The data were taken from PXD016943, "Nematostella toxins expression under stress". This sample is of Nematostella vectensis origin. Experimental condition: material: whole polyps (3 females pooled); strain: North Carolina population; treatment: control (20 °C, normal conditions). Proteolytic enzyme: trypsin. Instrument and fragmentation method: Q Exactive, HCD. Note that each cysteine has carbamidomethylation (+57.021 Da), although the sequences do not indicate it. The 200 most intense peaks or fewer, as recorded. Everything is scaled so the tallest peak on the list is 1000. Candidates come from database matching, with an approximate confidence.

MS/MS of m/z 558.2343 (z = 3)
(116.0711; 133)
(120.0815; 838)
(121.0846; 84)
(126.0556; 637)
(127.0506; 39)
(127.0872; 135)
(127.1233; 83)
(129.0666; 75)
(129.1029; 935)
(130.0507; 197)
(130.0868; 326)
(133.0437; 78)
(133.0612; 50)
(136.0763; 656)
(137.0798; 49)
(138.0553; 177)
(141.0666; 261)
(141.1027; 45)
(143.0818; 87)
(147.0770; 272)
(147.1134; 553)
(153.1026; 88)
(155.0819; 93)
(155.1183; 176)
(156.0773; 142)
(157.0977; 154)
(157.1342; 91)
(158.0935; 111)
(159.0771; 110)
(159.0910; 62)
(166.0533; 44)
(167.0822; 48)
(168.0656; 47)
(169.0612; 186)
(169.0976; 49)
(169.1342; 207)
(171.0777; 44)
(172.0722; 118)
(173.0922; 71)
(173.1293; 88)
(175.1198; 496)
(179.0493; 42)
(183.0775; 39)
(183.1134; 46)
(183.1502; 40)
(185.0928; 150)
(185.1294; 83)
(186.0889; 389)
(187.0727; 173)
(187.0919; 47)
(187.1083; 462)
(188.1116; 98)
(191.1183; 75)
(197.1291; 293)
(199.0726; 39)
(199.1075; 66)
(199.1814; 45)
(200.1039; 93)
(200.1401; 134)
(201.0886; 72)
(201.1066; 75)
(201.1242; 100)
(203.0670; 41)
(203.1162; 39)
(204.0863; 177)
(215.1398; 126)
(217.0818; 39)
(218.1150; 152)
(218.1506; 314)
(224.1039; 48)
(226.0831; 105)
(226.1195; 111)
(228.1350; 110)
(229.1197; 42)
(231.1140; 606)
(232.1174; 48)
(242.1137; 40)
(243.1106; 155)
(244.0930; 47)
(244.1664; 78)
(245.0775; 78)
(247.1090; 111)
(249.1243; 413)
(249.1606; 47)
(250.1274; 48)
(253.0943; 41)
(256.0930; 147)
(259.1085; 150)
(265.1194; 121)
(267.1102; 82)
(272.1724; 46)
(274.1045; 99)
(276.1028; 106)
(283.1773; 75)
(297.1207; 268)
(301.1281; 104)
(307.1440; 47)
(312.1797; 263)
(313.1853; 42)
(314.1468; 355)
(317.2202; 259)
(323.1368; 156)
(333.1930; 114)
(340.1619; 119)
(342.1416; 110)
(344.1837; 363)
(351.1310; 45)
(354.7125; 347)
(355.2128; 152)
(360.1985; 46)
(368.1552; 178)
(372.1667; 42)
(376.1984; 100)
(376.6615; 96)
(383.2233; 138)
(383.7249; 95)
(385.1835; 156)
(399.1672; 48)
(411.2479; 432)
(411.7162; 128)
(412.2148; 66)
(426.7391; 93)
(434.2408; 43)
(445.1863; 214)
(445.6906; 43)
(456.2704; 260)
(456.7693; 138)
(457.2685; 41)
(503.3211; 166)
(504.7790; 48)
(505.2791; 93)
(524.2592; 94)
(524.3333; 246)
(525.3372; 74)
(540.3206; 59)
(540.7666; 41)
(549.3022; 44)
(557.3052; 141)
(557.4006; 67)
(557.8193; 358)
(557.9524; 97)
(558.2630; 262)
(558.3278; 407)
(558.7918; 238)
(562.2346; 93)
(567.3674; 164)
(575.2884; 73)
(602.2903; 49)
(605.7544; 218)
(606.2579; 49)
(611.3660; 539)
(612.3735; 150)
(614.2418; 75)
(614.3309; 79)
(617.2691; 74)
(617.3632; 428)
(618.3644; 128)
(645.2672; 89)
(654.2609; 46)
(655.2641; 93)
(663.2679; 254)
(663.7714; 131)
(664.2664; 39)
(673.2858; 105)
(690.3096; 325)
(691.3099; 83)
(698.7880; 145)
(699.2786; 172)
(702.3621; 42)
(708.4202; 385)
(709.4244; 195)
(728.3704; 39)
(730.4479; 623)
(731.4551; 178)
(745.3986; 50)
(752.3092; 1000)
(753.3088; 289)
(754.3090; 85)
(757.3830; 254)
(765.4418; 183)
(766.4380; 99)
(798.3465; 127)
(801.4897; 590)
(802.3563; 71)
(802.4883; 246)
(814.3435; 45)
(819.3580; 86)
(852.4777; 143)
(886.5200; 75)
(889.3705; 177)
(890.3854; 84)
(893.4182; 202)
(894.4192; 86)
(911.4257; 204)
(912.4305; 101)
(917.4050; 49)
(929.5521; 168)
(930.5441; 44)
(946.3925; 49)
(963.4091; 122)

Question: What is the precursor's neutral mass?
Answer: 1671.681 Da, where the mass equals 3 times (m/z − 1.00728).

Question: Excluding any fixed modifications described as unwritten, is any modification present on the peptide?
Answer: Modifications to report: none.

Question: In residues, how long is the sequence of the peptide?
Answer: Number of residues: 14.

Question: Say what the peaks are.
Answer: 752.3092 is y(6), 129.1029 is y(1)-H2O, 120.0815 is imm F, 136.0763 is imm Y, 147.1134 is y(1), 249.1243 is a(2), 130.0868 is y(1)-NH3, 753.3088 is y(6) isotope, 663.2679 is y(11)++, 605.7544 is y(10)++, 445.1863 is y(7)++, 889.3705 is y(7), 259.1085 is b(2)-H2O, 256.0930 is internal ADS-H2O, 698.7880 is y(12)++, 663.7714 is y(11)++ isotope, 276.1028 is y(4)-NH3++, 274.1045 is internal ADS, 376.6615 is y(6)++, 562.2346 is y(9)++, 754.3090 is y(6) 2nd isotope, 121.0846 is imm F isotope, 133.0437 is imm C(cam), 606.2579 is y(10)++ isotope, 137.0798 is imm Y isotope, 250.1274 is a(2) isotope, 307.1440 is y(2), 654.2609 is y(11)-H2O++, 445.6906 is y(7)++ isotope, 372.1667 is internal AYH

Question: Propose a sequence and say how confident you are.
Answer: EFADSAYHPSCTCK 0.99

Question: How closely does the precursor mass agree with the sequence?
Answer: The theoretical m/z is 558.2292, which gives an error of +9.2 ppm.

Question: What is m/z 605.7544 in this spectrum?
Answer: m/z 605.7544, ion y(10)++, the last 10 residues (SAYHPSCTCK), charge 2+.

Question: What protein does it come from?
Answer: Glucose-methanol-choline oxidoreductase N-terminal domain-containing protein (NEMVEDRAFT_v1g112198, A7SBJ6), residues 270 to 283.